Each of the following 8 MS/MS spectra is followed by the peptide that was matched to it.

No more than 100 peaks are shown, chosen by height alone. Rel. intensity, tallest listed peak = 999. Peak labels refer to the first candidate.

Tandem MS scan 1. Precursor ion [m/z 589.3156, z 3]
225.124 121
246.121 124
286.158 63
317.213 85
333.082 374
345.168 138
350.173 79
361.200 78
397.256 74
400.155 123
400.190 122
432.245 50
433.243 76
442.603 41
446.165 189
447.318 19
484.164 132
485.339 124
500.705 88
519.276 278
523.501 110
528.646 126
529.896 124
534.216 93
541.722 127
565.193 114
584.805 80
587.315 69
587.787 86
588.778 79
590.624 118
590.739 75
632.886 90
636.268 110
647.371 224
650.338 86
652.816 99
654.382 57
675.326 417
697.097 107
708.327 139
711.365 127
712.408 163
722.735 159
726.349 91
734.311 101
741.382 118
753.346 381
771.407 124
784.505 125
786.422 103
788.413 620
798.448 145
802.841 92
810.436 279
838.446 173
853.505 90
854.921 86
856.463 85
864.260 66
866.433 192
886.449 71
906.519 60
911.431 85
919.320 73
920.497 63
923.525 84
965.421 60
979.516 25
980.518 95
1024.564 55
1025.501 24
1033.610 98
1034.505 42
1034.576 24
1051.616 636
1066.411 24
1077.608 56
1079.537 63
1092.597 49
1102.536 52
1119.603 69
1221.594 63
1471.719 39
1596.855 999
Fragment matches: 1051.62 (y9+); 810.44 (y7+); 519.28 (y5+); 647.37 (y6+); 712.41 (y12++); 1033.61 (y9-H2O+); 317.21 (y3+); 923.53 (y8+); 1119.60 (b10+); 432.25 (y4+); 1034.58 (y9-NH3+)
Call: GLGDC(+57.02)LVKIYKSDGIK - highly likely, 90%
Formula: C78H132N20O24S
Cleavages seen: 8 of 15
Protein's organism: Mus musculus
Order taken from the database: G1-D4, C5-V7, G14-K16

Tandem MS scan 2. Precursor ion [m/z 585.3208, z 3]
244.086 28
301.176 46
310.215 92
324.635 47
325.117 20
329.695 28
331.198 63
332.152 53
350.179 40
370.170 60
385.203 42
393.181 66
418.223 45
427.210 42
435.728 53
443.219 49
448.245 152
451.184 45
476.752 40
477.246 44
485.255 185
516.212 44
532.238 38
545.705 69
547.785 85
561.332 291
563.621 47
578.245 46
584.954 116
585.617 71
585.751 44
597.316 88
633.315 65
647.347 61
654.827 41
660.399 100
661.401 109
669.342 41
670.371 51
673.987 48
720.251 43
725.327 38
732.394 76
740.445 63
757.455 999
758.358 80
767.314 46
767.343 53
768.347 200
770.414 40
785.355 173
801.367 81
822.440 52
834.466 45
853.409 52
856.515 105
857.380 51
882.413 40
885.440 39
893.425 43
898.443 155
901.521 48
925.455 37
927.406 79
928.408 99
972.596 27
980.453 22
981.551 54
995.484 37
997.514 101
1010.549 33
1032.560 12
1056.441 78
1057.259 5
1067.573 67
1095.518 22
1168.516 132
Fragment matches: 757.46 (y7+); 561.33 (y5+); 785.36 (b7+); 898.44 (b8+); 448.25 (y4+); 856.52 (y8+); 997.51 (b9+); 660.40 (y6+); 597.32 (b11++); 547.79 (b10++); 393.18 (b7++); 332.15 (y3-NH3+); 767.34 (b7-H2O+)
Call: AGHFDKEIVPVLVSSR - highly likely, 90%
Formula: C79H128N22O23
Cleavages seen: 6 of 15
Order taken from the database: A1-E7, V13-R16

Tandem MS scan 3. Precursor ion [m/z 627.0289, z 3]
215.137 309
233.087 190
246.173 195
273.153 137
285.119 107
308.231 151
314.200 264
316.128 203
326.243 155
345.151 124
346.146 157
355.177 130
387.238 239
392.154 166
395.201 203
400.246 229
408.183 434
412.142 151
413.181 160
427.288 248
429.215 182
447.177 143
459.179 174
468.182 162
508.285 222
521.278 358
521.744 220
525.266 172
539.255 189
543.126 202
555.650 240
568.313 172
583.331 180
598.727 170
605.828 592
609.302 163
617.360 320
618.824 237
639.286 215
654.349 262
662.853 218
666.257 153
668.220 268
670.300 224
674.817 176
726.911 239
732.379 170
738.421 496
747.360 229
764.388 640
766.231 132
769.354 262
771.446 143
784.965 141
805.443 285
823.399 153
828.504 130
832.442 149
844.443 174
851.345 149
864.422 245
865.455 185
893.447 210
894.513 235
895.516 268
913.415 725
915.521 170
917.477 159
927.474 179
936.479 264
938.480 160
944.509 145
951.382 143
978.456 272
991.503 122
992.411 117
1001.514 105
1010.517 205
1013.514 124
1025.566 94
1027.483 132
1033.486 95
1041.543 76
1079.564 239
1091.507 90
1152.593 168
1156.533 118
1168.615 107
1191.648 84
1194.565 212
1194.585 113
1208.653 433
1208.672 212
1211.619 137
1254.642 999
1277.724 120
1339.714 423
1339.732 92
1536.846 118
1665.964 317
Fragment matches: 738.42 (y7+); 1339.71 (y13+); 215.14 (b2+); 895.52 (y9+ isotope); 427.29 (b4+); 555.65 (y16+++); 726.91 (y14++); 894.51 (y9+); 1208.67 (y12+); 1025.57 (b10-NH3+); 1191.65 (y12-NH3+)
Call: TLVLLMGKEGVHGGLINK - highly likely, 90%
Formula: C84H147N23O23S
Cleavages seen: 6 of 17
Protein's organism: Mus musculus
Order taken from the database: T1-L2, V3-L4, G7-E9, G10-V11, H12-K18

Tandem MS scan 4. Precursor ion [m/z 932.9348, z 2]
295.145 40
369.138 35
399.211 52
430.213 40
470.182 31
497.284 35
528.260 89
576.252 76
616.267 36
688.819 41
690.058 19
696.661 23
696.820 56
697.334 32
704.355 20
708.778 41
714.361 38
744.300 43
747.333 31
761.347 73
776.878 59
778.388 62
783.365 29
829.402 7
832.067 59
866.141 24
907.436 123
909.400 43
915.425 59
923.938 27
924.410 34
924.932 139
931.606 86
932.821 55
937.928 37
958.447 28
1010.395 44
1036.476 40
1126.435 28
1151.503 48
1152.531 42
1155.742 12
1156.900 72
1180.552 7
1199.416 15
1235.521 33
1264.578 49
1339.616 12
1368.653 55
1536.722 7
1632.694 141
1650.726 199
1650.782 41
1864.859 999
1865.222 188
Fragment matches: 1864.86 (prec+); 1650.73 (y13+); 1632.69 (y13-H2O+); 907.44 (y7+); 528.26 (y4+); 576.25 (y9++); 761.35 (y12++); 778.39 (y6+); 696.82 (y11++); 399.21 (y3+); 1264.58 (y10+); 1151.50 (y9+); 295.15 (y2-NH3+); 1036.48 (y8+); 714.36 (b6+); 924.41 (prec-NH3++); 697.33 (b6-NH3+); 958.45 (b8+); 923.94 (prec-H2O++); 829.40 (b7+)
Call: TIEEQLDEEHLESHR - almost certain, 99%
Formula: C77H121N23O31
Cleavages seen: 10 of 14
Protein's organism: Mus musculus
Order taken from the database: T1-I2, H10-L11, S13-R15

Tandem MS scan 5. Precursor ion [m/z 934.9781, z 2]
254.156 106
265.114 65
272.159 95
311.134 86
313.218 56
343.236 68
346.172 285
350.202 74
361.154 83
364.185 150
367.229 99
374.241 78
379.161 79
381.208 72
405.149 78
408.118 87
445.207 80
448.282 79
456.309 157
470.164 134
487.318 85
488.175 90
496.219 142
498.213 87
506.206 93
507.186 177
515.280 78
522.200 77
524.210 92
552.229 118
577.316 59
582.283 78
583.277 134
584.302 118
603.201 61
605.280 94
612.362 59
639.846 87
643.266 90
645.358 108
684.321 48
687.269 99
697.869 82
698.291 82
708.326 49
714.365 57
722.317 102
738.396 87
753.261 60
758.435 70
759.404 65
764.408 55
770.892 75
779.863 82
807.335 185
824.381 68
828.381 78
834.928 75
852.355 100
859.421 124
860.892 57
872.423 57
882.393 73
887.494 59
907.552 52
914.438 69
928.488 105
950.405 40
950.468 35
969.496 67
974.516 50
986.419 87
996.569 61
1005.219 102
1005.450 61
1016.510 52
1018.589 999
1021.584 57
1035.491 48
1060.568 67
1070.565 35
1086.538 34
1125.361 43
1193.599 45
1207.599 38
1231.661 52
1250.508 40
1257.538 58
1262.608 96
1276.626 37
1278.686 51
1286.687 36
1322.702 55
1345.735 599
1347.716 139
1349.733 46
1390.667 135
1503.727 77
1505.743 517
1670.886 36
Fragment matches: 1018.59 (y9+); 1345.74 (y12+); 1505.74 (y13+); 346.17 (b3-H2O+); 364.19 (b3+); 496.22 (a4+); 645.36 (PGTYII internal); 722.32 (b6+); 506.21 (b4-H2O+); 524.21 (b4+); 487.32 (y4+); 374.24 (y3+); 522.20 (TYC(+57.02)P internal); 834.93 (y14++); 1005.45 (b9+); 1231.66 (y11-NH3+)
Call: VTYC(+57.02)PTEPGTYIINIK - almost certain, 99%
Formula: C85H133N19O26S
Cleavages seen: 8 of 15
Protein's organism: Mus musculus
Order taken from the database: V1-T2, P5-T6, P8-G9, T10-I12, N14-K16

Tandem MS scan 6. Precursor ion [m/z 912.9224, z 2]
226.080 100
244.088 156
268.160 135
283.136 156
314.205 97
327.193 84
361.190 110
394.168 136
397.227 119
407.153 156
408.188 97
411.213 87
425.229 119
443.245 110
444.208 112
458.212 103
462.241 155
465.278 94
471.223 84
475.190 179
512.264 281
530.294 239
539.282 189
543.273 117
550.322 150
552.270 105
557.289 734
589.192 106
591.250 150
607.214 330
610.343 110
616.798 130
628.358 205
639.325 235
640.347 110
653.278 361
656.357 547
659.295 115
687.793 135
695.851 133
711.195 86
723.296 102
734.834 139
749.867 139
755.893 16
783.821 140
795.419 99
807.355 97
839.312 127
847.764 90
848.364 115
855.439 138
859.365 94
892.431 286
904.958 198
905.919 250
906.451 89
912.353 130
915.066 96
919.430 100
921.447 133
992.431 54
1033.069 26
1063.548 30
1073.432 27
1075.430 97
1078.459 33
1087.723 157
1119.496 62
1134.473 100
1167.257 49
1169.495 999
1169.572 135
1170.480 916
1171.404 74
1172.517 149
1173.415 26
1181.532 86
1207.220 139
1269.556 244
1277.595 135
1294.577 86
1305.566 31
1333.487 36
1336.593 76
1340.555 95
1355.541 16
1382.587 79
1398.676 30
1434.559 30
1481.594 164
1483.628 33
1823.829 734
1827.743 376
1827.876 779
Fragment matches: 1169.50 (y11+); 557.29 (b5+); 656.36 (b6+); 653.28 (y6+); 639.33 (b6-NH3+); 628.36 (a6+); 539.28 (b5-H2O+); 394.17 (y3+); 425.23 (b4-H2O+); 444.21 (VTEN internal); 443.25 (b4+); 314.21 (b3+); 1382.59 (y13+)
Call: IVTENVPC(+57.02)GTTGTTC(+57.02)SK - highly likely, 90%
Formula: C73H125N21O29S2
Cleavages seen: 6 of 16
Protein's organism: Mus musculus
Order taken from the database: I1-T3, P7-T11, G12-T14, C15-K17

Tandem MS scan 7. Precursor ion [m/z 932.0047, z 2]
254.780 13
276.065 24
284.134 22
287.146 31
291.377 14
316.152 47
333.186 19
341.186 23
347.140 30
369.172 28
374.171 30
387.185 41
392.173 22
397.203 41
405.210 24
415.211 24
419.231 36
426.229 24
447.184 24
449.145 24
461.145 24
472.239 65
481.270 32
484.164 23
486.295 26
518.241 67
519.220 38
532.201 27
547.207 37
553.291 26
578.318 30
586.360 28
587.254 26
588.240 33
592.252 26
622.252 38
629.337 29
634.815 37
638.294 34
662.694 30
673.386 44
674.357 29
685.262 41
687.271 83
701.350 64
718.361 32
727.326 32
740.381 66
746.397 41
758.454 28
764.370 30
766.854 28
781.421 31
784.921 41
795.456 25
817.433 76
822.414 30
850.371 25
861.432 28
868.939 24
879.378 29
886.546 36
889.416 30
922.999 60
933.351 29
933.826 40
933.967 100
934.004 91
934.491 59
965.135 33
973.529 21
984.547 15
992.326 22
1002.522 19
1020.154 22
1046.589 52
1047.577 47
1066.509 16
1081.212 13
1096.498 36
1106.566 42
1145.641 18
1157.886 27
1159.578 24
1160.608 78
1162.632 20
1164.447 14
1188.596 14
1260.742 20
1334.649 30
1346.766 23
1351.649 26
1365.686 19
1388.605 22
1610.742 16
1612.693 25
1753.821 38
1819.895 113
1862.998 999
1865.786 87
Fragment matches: 1863.00 (prec+); 817.43 (b8+); 518.24 (b5+); 923.00 (prec-H2O++); 1046.59 (y10+); 673.39 (y13++); 886.55 (y9+); 718.36 (b7+); 781.42 (y15++); 758.45 (y8+); 553.29 (b10++); 1159.58 (b11-NH3+); 333.19 (y3+); 1145.64 (y11+)
Call: STLTDSLVC(+57.02)KAGIIASAR - highly likely, 90%
Formula: C78H139N23O27S
Cleavages seen: 7 of 17
Protein's organism: Mus musculus
Order taken from the database: S1-L3, T4-D5, S6-L7, A11-A15, S16-R18

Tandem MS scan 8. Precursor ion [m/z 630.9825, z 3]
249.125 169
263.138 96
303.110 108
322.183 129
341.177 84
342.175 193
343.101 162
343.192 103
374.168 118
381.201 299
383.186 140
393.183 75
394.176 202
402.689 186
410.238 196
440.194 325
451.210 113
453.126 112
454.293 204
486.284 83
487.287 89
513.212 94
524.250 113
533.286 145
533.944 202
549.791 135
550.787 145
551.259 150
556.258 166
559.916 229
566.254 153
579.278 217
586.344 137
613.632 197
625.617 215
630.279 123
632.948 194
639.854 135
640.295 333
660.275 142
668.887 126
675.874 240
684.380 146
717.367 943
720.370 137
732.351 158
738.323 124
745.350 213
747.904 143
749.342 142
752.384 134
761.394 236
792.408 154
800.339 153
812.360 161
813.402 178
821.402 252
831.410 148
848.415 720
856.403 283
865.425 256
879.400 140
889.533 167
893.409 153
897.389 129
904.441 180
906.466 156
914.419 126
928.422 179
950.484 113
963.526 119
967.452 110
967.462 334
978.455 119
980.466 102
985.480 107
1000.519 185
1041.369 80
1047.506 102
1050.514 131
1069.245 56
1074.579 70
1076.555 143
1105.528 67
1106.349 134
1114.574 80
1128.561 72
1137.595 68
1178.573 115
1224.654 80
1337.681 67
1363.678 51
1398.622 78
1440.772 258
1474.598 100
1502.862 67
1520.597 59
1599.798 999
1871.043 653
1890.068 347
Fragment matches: 848.42 (y8+); 967.46 (y9-H2O+); 381.20 (y7++); 675.87 (y13-NH3++); 761.39 (y7+); 551.26 (y5+); 831.41 (y8-NH3+); 684.38 (y13++); 639.85 (y12-H2O++); 549.79 (y10++); 985.48 (y9+)
Call: YEC(+57.02)AAVVLHSPLTSGMR - highly likely, 90%
Formula: C81H131N23O25S2
Cleavages seen: 6 of 16
Protein's organism: Mus musculus
Order taken from the database: Y1-A4, A5-V7, P11-L12, T13-R17

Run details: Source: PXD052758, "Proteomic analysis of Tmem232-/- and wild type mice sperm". Organism of origin: Mus musculus. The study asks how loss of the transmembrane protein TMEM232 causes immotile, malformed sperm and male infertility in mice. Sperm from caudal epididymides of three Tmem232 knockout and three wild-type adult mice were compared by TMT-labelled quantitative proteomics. The protease here was trypsin. The instrument used was timsTOF Pro. Fragment m/z values are singly charged equivalents where a charge could be assigned, and as recorded otherwise.